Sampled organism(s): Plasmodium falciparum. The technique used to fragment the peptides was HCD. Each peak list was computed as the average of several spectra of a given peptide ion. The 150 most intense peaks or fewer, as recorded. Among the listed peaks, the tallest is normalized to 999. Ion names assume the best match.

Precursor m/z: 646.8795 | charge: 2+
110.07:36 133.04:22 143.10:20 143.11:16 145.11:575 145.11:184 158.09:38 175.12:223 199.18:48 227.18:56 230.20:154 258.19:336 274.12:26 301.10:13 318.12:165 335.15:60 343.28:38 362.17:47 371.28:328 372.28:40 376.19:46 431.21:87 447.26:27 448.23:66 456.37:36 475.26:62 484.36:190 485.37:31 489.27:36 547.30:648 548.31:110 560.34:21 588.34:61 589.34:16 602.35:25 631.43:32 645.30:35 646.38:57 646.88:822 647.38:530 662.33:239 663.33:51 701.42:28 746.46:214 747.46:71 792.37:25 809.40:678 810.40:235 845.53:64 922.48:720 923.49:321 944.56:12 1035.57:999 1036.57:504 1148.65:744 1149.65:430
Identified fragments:
y1 +R 175.12
y2 +C[+57.0215] 335.15
y3 +L 448.23
y4 +V 547.30
y5 +D 662.33
y6 +F 809.40
y7 +I 922.48
y8 +I 1035.57
b1 +[+144.1021]-I 258.19
b2 +I 371.28
b3 +I 484.36
b4 +F 631.43
b5 +D 746.46
b6 +V 845.53
y1-NH3 158.09
y2-NH3 318.12
y3-NH3 431.21
y6-NH3 792.37
a1 230.20
a2 343.28
a3 456.37
precursor 2+ 646.88
int. II-CO 199.18
int. II 227.18
int. LC[+57.0215] 274.12
int. FDV 362.17
int. IFD 376.19
int. IFDV 475.26
int. IIFD 489.27
C(cam) immonium 133.04
tag ion 145.11
b2 isotope 372.28
b3 isotope 485.37
y4 isotope 548.31
precursor 2+ isotope 647.38
y5 isotope 663.33
b5 isotope 747.46
y6 isotope 810.40
y7 isotope 923.49
y8 isotope 1036.57
Candidate peptides:
* [+144.1021]-IIIFDVLC[+57.0215]R | 99%
Chemical formula: C57[13C]3H101N14[15N]O14S
Calculated monoisotopic mass: 1291.7444 Da
Explained intensity: 84%
Bonds covered: 8 of 8